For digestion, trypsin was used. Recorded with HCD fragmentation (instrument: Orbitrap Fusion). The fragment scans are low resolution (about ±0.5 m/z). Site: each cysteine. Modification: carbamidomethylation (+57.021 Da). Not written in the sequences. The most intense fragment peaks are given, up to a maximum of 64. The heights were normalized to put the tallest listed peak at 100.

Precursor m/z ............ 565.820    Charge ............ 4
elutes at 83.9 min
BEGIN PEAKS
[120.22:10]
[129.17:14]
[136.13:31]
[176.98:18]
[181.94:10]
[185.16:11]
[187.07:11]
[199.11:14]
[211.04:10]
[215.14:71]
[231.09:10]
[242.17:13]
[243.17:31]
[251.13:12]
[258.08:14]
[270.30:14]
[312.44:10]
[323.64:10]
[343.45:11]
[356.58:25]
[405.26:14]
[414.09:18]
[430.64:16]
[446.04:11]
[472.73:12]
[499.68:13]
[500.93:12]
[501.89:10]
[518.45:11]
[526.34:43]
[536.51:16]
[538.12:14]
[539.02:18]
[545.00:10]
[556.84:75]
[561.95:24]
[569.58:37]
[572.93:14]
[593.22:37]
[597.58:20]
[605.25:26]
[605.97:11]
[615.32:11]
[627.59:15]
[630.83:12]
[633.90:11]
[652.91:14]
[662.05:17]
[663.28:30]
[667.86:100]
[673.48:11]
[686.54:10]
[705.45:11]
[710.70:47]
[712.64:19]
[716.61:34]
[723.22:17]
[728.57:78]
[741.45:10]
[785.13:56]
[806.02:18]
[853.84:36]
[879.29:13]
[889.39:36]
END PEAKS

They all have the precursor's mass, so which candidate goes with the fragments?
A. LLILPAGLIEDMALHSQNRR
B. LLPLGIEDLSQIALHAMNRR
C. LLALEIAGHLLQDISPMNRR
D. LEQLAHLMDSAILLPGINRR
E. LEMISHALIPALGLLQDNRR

LEQLAHLMDSAILLPGINRR (D).

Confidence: 99%
Matched peaks: 615.32 (y5), 561.95 (y10++), 663.28 (y12++), 728.57 (y13++), 785.13 (y14++), 853.84 (y15++), 889.39 (y16++), 593.22 (y16+++), 716.61 (y19+++), 243.17 (b2), 662.05 (b12++), 215.14 (a2), 526.34 (b9++ or y9++), 569.58 (y15+++ or b10++), 605.25 (b11++ or y11++)